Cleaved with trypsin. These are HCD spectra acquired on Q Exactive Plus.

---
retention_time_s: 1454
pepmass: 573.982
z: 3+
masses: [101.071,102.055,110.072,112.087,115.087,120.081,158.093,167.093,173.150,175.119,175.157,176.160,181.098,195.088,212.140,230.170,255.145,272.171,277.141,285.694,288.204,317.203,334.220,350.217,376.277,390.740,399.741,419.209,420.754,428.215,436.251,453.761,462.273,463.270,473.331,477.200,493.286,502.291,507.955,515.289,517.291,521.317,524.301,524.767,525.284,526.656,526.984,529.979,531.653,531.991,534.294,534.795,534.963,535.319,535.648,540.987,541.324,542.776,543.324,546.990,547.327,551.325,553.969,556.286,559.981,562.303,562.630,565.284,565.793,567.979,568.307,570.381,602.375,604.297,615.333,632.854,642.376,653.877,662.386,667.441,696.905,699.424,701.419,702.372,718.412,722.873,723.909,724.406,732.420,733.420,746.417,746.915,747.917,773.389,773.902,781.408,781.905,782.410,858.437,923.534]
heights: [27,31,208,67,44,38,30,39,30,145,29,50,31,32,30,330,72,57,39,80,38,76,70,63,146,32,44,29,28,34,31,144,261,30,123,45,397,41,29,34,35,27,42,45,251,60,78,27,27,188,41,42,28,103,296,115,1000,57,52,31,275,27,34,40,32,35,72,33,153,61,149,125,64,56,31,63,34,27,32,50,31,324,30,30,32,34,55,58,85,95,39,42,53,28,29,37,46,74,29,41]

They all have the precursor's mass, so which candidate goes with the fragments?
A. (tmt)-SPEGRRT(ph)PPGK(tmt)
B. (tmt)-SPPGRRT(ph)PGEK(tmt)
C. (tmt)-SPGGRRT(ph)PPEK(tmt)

The answer is (tmt)-SPGGRRT(ph)PPEK(tmt), option C.

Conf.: high
Assigned peaks:
- 376.28: y1
- 602.38: y3
- 699.42: y4
- 350.22: y4++
- 702.37: y10++
- 317.20: b1
- 420.75: b6++
- 923.53: b7-H3PO4
- 462.27: b7-H3PO4++
- 541.32: parent-H3PO4+++
- 567.98: parent-H2O+++
- 568.31: parent-NH3+++
- 102.06: imm E
- 112.09: imm R-NH3
- 230.17: whole tag